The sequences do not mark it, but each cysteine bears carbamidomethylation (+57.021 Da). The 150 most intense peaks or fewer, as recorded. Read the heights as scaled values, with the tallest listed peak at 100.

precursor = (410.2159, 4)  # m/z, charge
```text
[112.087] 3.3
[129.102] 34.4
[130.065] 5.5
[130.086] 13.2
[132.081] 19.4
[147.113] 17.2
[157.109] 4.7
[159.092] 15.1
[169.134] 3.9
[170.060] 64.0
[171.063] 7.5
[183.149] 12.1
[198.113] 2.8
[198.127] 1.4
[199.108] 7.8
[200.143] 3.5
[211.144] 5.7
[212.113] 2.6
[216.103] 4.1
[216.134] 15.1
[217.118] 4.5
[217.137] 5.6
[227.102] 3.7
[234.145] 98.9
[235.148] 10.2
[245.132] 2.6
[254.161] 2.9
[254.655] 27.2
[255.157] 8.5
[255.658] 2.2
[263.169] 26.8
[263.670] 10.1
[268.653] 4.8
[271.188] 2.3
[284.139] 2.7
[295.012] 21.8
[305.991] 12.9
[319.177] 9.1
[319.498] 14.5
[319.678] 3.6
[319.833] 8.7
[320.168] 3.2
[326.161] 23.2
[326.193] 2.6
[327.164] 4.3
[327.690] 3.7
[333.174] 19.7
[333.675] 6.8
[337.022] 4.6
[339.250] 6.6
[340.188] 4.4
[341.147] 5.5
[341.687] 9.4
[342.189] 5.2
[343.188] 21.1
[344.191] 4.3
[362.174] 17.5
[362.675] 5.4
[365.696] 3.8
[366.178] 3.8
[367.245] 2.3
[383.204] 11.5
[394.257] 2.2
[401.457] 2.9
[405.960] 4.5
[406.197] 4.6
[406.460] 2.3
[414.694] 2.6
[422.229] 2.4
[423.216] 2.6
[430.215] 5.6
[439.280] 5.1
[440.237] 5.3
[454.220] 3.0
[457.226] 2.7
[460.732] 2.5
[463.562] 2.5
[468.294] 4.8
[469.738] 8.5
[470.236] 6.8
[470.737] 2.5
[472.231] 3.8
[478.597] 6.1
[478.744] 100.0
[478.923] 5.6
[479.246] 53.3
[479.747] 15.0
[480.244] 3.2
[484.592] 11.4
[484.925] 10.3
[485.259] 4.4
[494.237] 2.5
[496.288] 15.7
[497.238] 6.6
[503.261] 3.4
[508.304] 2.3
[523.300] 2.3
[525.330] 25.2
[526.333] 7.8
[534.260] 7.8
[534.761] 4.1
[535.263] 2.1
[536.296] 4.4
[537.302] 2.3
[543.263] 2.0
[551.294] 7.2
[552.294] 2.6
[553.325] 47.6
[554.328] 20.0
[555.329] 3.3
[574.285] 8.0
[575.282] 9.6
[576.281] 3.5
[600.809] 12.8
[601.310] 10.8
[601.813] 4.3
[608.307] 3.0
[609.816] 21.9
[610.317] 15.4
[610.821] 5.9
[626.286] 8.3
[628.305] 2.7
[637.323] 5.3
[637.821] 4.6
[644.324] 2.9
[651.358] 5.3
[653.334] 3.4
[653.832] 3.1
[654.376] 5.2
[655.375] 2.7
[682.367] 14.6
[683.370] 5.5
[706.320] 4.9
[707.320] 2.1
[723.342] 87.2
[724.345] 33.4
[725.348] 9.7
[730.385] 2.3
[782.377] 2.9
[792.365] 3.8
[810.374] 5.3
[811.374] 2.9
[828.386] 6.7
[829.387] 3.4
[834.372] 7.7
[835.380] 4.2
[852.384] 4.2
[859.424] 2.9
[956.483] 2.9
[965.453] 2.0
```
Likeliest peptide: WRPIQ(deam)PERPAGDSK, probability 99%
Modifications: deamidation on Q5 | Formula: C72H112N22O22 | Mass error: +1.4 ppm | Protein: Ceramide kinase-like protein (CERKL, Q49MI3) | Taxon: Homo sapiens | Precursor neutral mass: 1636.834 Da | Residues whose order the peaks leave open: P9-A10, G11-D12
Annotated peaks: 147.113 = y1 | 234.145 = y2 | 406.197 = y4 | 574.285 = y6 | 730.385 = y7 | 365.696 = y7(2+) | 859.424 = y8 | 430.215 = y8(2+) | 956.483 = y9 | 478.744 = y9(2+) | 319.498 = y9(3+) | 543.263 = y10(2+) | 484.592 = y13(3+) | 343.188 = b2 | 440.237 = b3 | 553.325 = b4 | 682.367 = b5 | 341.687 = b5(2+) | 129.102 = y1-H2O | 130.086 = y1-NH3 | 216.134 = y2-H2O | 217.118 = y2-NH3 | 469.738 = y9-H2O(2+) | 534.260 = y10-H2O(2+) | 326.161 = b2-NH3 | 422.229 = b3-H2O | 423.216 = b3-NH3 | 212.113 = b3-NH3(2+) | 536.296 = b4-NH3 | 268.653 = b4-NH3(2+) | 333.174 = b5-NH3(2+) | 525.330 = a4 | 654.376 = a5 | 405.960 = p-NH3(4+) | 183.149 = int(PI-CO) | 199.108 = int(Q(deam)P-CO) | 211.144 = int(PI) | 227.102 = int(Q(deam)P) | 254.161 = int(RP) | 340.188 = int(PIQ(deam)) | 341.147 = int(PAGD) | 367.245 = int(RPI) | 383.204 = int(PER) | 496.288 = int(RPIQ(deam)) | 551.294 = int(PERPA) | 112.087 = imm R-NH3 | 159.092 = imm W | 217.137 = y2-H2O 13C | 235.148 = y2 13C | 319.833 = y9(3+) 13C | 320.168 = y9(3+) 13C2 | 327.164 = b2-NH3 13C | 333.675 = b5-NH3(2+) 13C | 342.189 = b5(2+) 13C | 344.191 = b2 13C | 470.236 = y9-H2O(2+) 13C | 470.737 = y9-H2O(2+) 13C2 | 479.246 = y9(2+) 13C | 479.747 = y9(2+) 13C2 | 480.244 = y9(2+) 13C3 | 484.925 = y13(3+) 13C | 485.259 = y13(3+) 13C2 | 526.333 = a4 13C | 534.761 = y10-H2O(2+) 13C | 535.263 = y10-H2O(2+) 13C2 | 537.302 = b4-NH3 13C | 552.294 = int(PERPA) 13C | 554.328 = b4 13C | 555.329 = b4 13C2 | 655.375 = a5 13C | 683.370 = b5 13C

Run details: Organism: Homo sapiens. Proteins were proteolysed with trypsin. The spectra were recorded with HCD fragmentation.